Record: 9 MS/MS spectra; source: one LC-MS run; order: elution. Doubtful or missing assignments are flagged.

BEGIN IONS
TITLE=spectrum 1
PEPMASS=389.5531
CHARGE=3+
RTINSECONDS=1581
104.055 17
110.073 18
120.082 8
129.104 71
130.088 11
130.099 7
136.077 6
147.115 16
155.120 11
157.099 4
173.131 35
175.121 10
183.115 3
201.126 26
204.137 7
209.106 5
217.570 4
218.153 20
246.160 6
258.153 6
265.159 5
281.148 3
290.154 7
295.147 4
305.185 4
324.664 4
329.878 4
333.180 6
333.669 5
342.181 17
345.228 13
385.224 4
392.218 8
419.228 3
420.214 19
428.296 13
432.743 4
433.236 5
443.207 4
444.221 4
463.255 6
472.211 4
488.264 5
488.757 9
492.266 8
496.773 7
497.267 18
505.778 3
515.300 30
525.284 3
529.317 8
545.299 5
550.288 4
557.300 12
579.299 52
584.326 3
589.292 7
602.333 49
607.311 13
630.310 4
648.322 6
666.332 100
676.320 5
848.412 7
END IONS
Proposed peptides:
1) KVTVMGSASTGK isolated at M+1 [90%]
Molecular formula: C48H88N14O17S | Share of listed intensity explained: 21% | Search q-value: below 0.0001 | Stretches of unproven order: K1-V4
Identified fragments: 129.104 y1-H2O+, 104.055 immonium M, 147.115 y1+, 428.296 b4+, 607.311 y7+, 130.088 y1-NH3+, 392.218 y4+, 204.137 y2+, 463.255 y5+, 550.288 y6+, 305.185 y3+

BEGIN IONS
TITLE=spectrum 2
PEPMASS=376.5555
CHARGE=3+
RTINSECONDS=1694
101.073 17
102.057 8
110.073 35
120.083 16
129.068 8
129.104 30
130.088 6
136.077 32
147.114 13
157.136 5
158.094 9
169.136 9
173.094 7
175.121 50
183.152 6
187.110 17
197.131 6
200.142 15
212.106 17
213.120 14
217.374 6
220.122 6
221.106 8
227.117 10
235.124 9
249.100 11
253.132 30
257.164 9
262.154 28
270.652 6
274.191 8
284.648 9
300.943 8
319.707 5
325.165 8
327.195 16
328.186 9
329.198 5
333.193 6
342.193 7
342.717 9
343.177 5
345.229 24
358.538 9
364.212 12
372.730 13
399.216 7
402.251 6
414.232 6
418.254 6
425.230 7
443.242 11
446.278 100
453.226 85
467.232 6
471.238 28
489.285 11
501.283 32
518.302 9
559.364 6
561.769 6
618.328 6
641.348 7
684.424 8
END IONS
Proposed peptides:
1) EGRQPLTAVR isolated at M+1 [99%]
Molecular formula: C47H83N17O15 | Share of listed intensity explained: 43% | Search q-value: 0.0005 | Stretches of unproven order: E1-R3
Identified fragments: 446.278 y4+, 453.226 b4-H2O+, 175.121 y1+, 471.238 b4+, 345.229 y3+, 101.073 immonium Q, 443.242 a4+, 227.117 b4-H2O++, 158.094 y1-NH3+, 284.648 b5++, 257.164 y2-NH3+, 325.165 b3-H2O+, 274.191 y2+, 102.057 a1+, 342.193 GRQ internal, 559.364 y5+, 319.707 y6-H2O++, 343.177 b3+

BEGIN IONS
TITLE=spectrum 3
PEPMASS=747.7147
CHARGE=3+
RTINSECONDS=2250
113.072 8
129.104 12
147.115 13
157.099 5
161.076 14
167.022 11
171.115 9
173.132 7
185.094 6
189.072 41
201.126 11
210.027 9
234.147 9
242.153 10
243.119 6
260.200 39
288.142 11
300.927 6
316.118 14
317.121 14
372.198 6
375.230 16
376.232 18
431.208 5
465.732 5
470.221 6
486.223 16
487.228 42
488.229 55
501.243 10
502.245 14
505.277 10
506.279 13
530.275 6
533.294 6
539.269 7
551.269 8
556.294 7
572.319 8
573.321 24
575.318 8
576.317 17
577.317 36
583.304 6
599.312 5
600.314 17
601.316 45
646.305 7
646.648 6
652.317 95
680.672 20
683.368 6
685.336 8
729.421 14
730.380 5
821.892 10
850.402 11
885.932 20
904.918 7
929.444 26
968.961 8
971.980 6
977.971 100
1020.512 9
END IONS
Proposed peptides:
1) ISPGISAHTHEFISTGQQDSK isolated at M+1 [55%]
Identified fragments: 680.672 y19+++, 147.115 y1+, 129.104 y1-H2O+, 850.402 y8+, 201.126 b2+, 234.147 y2+, 1020.512 y19++, 173.132 a2+, 971.980 y18++, 730.380 b14-H2O++

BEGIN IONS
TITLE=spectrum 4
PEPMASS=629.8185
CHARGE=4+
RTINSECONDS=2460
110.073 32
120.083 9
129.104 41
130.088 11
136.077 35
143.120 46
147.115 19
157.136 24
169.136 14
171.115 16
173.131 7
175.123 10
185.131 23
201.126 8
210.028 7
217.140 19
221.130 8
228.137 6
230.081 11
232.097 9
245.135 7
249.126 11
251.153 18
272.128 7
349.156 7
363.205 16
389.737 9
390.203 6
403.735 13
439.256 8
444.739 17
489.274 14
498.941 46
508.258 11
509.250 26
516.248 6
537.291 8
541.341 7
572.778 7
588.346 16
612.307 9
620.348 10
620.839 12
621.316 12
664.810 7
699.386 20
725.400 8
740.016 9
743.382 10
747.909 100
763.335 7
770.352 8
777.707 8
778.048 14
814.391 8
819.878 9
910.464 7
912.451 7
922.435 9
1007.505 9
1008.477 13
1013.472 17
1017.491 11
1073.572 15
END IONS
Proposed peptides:
1) LAIKDQHALEDYDDYHVVNEK isolated at M+1 [99%]
Molecular formula: C111H167N29O38 | Share of listed intensity explained: 39% | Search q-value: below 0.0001 | Stretches of unproven order: L1-A2, K4-D5, Q6-H7, E10-D14, N19-E20
Identified fragments: 129.104 y1-H2O+, 136.077 immonium Y, 110.073 immonium H, 509.250 KDQH internal, 157.136 a2+, 185.131 b2+, 147.115 y1+, 444.739 y7++, 363.205 y6++, 588.346 y5+, 489.274 y4+, 778.048 y19+++ M+1, 403.735 b7++, 130.088 y1-NH3+, 740.016 y18+++, 819.878 y13++, 777.707 y19+++, 725.400 y6+, 814.391 b14++, 439.256 b8++, 541.341 b5+, 763.335 y12++, 390.203 y3+

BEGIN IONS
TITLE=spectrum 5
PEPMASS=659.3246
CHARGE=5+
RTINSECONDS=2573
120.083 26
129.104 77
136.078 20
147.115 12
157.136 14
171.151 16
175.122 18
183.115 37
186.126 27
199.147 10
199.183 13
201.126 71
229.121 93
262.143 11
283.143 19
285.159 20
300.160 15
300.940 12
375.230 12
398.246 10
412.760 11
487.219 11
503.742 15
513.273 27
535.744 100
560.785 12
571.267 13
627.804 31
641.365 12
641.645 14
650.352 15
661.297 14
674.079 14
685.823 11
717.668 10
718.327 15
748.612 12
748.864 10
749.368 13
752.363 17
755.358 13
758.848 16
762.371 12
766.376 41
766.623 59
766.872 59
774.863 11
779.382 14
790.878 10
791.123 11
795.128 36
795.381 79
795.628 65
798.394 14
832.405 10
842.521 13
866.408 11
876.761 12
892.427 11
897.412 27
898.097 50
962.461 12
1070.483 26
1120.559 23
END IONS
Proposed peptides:
1) LDANGKPTTELNDKGGYFDLAPHDM[Oxidation]GENVR isolated at M+2 [75%]
2) LDAN[Deamidated]GKPTTELNDKGGYFDLAPHDM[Oxidation]GENVR isolated at M+1 [10%]
Identified fragments (top candidate): 535.744 y9++, 229.121 b2+, 201.126 a2+, 898.097 y24+++, 627.804 y11++, 897.412 y16++, 1070.483 y9+, 120.083 immonium F, 136.078 immonium Y, 175.122 y1+, 758.848 y13++, 300.160 b3+, 503.742 y9-CH4SO++, 755.358 y20+++, 571.267 y10++, 487.219 y8++, 717.668 y19+++

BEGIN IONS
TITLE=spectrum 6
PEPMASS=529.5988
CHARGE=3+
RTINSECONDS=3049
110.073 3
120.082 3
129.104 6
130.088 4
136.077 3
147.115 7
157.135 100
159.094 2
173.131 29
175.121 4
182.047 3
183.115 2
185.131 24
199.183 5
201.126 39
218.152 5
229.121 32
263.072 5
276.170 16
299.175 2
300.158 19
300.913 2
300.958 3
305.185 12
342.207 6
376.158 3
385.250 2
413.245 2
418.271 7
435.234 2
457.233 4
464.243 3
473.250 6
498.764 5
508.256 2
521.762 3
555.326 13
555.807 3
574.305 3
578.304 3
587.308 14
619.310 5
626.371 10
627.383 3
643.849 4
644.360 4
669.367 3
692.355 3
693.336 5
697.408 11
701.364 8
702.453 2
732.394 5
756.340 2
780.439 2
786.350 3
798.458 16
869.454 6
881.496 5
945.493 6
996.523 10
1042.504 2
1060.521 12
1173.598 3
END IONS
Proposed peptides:
1) SLDNTWHILDDTR isolated at M+1 [99%]
Molecular formula: C68H104N20O24 | Share of listed intensity explained: 24% | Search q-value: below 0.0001 | Stretches of unproven order: S1-L2, D3-W6, L9-D11
Identified fragments: 201.126 b2+, 173.131 a2+, 276.170 y2+, 342.207 ILD internal, 869.454 y7+, 732.394 y6+, 693.336 y11++, 619.310 y5+, 457.233 ILDD internal, 175.121 y1+, 110.073 immonium H, 435.234 y7++, 159.094 immonium W, 183.115 b2-H2O+

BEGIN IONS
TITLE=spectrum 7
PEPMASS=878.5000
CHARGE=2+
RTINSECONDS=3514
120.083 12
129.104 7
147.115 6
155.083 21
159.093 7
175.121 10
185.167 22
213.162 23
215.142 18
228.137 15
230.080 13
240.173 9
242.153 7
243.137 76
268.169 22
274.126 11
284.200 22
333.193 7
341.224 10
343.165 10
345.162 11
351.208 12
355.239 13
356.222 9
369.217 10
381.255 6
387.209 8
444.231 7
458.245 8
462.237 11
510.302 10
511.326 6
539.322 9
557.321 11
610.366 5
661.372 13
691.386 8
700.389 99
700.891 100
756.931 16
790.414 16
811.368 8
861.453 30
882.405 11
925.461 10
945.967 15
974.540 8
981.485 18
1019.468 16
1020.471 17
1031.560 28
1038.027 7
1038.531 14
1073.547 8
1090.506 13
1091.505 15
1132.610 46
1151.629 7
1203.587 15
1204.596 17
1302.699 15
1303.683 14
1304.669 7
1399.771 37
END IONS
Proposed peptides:
1) LEIPGITGLAESSQLAR isolated at M+1 [99%]
Molecular formula: C76H131N21O26 | Share of listed intensity explained: 53% | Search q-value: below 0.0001 | Stretches of unproven order: L1-E2, P4-G5, S12-A16
Identified fragments: 700.891 y14++ M+1, 700.389 y14++, 243.137 b2+, 1132.610 y11+, 1399.771 y14+, 861.453 y8+, 1031.560 y10+, 268.169 IPG internal, 215.142 a2+, 756.931 y15++, 790.414 y7+, 661.372 y6+, 510.302 b5+, 175.121 y1+, 369.217 PGIT internal, 539.322 PGITGL internal, 356.222 b3+, 974.540 y9+, 691.386 y14-H2O++, 242.153 GLA internal, 381.255 IPGI internal

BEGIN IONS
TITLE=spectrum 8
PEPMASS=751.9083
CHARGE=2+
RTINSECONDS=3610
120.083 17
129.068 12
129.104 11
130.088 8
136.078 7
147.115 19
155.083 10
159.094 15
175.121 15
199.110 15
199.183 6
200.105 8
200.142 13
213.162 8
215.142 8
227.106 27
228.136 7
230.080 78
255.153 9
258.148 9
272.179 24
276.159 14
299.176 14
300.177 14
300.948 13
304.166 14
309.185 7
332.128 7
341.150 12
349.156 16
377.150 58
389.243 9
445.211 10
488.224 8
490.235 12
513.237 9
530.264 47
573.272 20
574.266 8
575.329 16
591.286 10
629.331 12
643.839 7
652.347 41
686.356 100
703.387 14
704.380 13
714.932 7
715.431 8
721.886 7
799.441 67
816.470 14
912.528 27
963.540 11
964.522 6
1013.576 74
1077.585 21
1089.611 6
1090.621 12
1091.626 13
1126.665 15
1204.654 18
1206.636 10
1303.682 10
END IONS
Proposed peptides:
1) NN[Deamidated]FITIIGVPEER [55%]
2) N[Deamidated]NFITIIGVPEER [40%]
Identified fragments (top candidate): 686.356 y6+, 230.080 b2+, 1013.576 y9+, 799.441 y7+, 377.150 b3+, 530.264 y4+, 912.528 y8+, 227.106 PE internal, 573.272 b5-H2O+, 120.083 immonium F, 349.156 a3+, 199.110 PE-CO internal, 175.121 y1+, 1126.665 y10+, 304.166 y2+, 629.331 y5+, 490.235 b4+, 591.286 b5+, 513.237 y4-NH3+, 215.142 IT internal

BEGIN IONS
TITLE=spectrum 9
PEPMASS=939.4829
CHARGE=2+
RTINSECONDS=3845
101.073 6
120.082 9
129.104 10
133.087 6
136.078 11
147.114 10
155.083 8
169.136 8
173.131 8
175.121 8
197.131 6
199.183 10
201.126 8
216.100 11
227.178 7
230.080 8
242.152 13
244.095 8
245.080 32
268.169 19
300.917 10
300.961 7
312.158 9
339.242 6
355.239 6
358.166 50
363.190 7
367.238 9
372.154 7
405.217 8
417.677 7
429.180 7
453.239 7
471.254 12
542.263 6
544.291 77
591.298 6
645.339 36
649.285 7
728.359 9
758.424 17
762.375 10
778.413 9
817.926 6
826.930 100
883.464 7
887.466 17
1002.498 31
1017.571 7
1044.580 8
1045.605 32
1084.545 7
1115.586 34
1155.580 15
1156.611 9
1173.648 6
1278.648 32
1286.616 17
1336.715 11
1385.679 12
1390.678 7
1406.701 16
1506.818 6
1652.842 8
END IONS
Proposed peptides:
1) EDIIQYLDELTPSANR isolated at M+1 [99%]
Molecular formula: C81H129N21O30 | Share of listed intensity explained: 48% | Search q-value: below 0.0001 | Stretches of unproven order: E1-D2, P12-N15
Identified fragments: 544.291 y5+, 358.166 b3+, 645.339 y6+, 1115.586 y10+, 245.080 b2+, 1278.648 y11+, 1002.498 y9+, 758.424 y7+, 887.466 y8+, 1406.701 y12+, 242.152 IQ internal, 471.254 b4+, 136.078 immonium Y, 762.375 b6+, 199.183 II-CO internal, 175.121 y1+, 405.217 IQY internal, 227.178 II internal, 453.239 b4-H2O+, 355.239 IIQ internal, 101.073 immonium Q

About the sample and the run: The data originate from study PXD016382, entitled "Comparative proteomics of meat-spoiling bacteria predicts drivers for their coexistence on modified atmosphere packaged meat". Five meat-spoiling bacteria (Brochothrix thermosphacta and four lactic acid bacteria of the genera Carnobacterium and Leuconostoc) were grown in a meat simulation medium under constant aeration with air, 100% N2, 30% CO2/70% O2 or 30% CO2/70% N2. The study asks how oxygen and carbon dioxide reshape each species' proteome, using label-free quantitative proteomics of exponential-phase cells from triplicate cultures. Experimental condition: material: bacterial cells; medium: meat simulation medium; time: exponential growth phase. Protease: trypsin. Mass spectrometer Q Exactive HF-X, fragmentation HCD.